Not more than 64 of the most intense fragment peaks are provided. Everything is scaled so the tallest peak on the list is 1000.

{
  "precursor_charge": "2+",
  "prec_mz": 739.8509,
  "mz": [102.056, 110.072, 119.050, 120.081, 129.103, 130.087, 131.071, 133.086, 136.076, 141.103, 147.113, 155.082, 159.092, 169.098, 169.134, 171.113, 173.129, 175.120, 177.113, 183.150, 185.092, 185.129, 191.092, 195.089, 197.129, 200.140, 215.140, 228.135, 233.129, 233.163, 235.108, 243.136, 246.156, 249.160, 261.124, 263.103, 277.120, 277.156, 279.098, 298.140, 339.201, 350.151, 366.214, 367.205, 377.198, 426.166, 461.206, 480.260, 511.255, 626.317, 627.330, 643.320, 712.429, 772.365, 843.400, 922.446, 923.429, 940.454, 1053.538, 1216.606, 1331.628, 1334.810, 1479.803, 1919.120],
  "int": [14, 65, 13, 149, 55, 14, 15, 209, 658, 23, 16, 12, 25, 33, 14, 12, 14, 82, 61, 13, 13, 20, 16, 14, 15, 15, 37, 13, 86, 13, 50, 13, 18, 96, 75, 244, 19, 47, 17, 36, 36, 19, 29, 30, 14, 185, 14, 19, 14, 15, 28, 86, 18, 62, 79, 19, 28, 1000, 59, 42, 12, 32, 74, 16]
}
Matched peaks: y1 175.120, y2 246.156, y4 480.260, y5 643.320, y6 772.365, y7 843.400, y8 940.454, y9 1053.538, y10 1216.606, y11 1331.628, b2 263.103, b3 426.166, y8-H2O 922.446, y8-NH3 923.429, a2 235.108, int PA-CO 141.103, int PA 169.098, int YL-CO 249.160, int YL 277.156, int DY 279.098, int PAE 298.140, int PAEY 461.206, imm. E 102.056, imm. F 120.081, imm. Y 136.076
First choice: FDYLPAEYSFAR
Match confidence: high, 99%
Could also be: none found
Theoretical neutral mass: 1477.6878 Da | Precursor error: -0.4 ppm | Bonds covered: 10 of 11 | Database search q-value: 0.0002 | Protein's organism: Streptomyces rimosus | Order not shown by the fragments: S9-F10

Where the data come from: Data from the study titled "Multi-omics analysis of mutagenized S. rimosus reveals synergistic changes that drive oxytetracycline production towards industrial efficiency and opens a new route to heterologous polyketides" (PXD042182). Sample source (organism): Streptomyces rimosus subsp. rimosus. Conditions of this sample: material: cells. The proteins had been digested by trypsin. Instrument | Q Exactive HF. Note that fragments of known charge are reported as if singly charged.